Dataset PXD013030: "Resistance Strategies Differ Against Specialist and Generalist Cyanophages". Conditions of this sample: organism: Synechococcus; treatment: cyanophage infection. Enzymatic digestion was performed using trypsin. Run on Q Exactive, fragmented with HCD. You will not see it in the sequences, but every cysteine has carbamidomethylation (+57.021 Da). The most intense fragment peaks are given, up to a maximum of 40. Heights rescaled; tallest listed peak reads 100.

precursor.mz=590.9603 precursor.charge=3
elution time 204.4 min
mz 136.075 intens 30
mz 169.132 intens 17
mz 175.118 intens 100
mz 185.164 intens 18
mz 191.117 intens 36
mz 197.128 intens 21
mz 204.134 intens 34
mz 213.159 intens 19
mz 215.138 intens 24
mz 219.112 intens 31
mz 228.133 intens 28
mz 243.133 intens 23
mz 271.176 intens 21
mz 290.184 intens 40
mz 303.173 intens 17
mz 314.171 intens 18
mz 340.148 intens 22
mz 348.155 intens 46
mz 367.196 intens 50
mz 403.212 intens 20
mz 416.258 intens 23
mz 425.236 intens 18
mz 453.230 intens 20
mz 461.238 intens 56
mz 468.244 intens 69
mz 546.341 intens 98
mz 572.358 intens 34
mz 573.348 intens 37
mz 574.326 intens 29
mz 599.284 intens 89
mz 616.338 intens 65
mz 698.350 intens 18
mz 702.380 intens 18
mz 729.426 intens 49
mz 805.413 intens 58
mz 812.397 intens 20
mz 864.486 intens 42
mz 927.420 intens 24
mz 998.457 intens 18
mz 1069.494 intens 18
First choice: unassigned